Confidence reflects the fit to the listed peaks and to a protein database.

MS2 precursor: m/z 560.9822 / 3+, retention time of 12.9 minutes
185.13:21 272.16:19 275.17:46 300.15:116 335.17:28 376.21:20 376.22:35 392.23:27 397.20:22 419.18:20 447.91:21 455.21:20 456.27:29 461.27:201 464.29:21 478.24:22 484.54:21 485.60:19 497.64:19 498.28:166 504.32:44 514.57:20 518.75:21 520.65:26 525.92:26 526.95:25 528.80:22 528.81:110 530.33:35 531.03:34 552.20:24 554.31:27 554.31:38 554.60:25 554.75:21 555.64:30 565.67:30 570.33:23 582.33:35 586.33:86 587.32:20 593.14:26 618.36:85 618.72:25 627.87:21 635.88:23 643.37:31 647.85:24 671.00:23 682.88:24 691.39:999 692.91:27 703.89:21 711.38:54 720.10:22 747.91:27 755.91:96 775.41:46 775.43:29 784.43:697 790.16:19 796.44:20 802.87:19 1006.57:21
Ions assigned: 275.17 = y2 +KQ, 376.22 = y3 +T, 504.32 = y4 +K, 464.29 = y8++, 528.81 = y9++ +E, 586.33 = y10++ +D, 691.39 = y12++ +PI, 461.27 = y12+++, 755.91 = y13++ +E, 784.43 = y14++ +G, 300.15 = b3 +IGE, 397.20 = b4 +P, 703.89 = b13++, 682.88 = y12-NH3++, 775.41 = y14-H2O++, 272.16 = a3, 455.21 = internal-EPID
Matches:
  IGEPIDERGPIKTKQ, probability 99%
PTMs: none | Chemical formula: C73H125N21O24 | Precursor error: +2.5 ppm | Cleavages seen: 10 of 14 | Protein's organism: Mus musculus | Observed mass: 1679.925 Da

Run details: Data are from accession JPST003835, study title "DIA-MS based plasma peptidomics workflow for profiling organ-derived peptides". The sample was prepared from Mus musculus. Recorded for this sample: material: muscle; extract: endogenous peptide extract. Note that the peptides were measured with no protease digestion. Instrument = timsTOF HT.